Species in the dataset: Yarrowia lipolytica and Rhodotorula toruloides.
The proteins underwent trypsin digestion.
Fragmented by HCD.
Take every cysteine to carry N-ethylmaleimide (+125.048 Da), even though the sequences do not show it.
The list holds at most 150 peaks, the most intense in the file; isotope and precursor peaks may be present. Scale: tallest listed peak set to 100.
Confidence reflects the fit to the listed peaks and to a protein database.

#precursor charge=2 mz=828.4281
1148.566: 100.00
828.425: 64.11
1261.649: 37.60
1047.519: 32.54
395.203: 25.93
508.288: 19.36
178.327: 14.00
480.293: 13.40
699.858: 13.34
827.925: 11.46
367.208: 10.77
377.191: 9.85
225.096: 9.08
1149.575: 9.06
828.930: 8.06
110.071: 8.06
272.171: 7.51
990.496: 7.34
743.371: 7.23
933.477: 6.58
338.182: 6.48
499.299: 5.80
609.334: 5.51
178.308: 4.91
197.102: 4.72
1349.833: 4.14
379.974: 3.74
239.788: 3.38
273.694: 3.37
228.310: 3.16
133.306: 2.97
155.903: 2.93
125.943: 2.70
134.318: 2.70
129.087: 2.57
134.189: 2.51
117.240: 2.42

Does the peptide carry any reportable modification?
No reportable modification.

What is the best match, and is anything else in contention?
GLSHITGGGFTENIPR
Match confidence: confident, 99%

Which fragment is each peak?
imm H at 110.071, int. SH-CO at 197.102, int. SH at 225.096, y2 at 272.171, int. LSH at 338.182, a4 at 367.208, b4-H2O at 377.191, b4 at 395.203, a5 at 480.293, y4 at 499.299, b5 at 508.288, b6 at 609.334, y13^2+ at 699.858, y14^2+ at 743.371, prec^2+ at 828.425, prec^2+ iso1 at 828.930, y8 at 933.477, y9 at 990.496, y10 at 1047.519, y11 at 1148.566, y11 iso1 at 1149.575, y12 at 1261.649

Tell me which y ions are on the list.
y2, y4, y8, y9, y10, y11, y12, y13 and y14.